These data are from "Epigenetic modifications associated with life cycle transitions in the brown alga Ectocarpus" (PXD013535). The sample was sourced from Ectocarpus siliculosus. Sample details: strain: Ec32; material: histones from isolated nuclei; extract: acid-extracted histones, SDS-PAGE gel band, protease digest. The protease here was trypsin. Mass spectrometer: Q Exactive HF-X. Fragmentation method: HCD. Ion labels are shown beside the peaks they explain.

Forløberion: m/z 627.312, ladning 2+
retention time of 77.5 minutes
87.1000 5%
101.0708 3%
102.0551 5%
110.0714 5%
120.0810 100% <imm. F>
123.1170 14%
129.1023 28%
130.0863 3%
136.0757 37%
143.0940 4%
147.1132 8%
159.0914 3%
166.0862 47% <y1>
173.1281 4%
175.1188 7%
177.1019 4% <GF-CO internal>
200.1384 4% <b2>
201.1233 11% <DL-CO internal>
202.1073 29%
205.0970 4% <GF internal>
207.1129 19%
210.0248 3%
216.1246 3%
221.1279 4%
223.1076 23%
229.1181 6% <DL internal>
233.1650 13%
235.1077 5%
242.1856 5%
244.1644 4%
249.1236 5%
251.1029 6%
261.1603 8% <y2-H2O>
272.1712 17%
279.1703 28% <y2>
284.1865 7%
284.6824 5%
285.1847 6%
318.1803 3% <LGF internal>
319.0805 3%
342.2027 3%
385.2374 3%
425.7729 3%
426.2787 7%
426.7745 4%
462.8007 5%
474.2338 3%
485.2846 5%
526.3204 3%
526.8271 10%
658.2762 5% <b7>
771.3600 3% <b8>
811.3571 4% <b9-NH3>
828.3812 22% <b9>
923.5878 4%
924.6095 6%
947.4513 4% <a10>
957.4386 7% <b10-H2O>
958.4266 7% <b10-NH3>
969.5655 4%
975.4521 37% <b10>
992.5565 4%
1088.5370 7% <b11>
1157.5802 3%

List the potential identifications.
AKGNGDDLGFLF
Confidence in the match: near certain, 99%